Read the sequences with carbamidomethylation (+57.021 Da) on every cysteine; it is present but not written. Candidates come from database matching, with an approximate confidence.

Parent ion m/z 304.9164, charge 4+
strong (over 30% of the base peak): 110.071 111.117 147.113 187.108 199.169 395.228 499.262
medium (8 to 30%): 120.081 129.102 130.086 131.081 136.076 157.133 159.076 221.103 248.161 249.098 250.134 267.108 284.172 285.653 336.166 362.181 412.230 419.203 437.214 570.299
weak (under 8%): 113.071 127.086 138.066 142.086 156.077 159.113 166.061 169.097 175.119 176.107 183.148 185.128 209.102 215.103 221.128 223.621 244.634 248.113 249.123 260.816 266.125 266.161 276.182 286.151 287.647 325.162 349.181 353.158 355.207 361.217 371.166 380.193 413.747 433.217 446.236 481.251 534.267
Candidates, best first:
1) EHLGPLASGAHK: confident
Calculated mass: 1215.6360 Da | Bonds covered: 10 of 11 | Residues the ladder does not order: E1-H2
Explained peaks:
ion	m/z
y1+ +K	147.113
y2+ +H	284.172
y3+ +A	355.207
y4+ +G	412.230
y5+ +S	499.262
y5++	250.134
y6+ +A	570.299
y6++	285.653
y8+++ +PL	260.816
b2+ +EH	267.108
b3+ +L	380.193
b4+ +G	437.214
b5+ +P	534.267
y1-H2O+	129.102
y1-NH3+	130.086
y2-H2O+	266.161
y5-H2O+	481.251
b2-H2O+	249.098
b3-H2O+	362.181
b4-H2O+	419.203
internal GAH	266.125
internal SGAH	353.158
immonium H	110.071

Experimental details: Species of origin: Homo sapiens. The peptides come from proteins digested with trypsin. Which fragmentation method? HCD.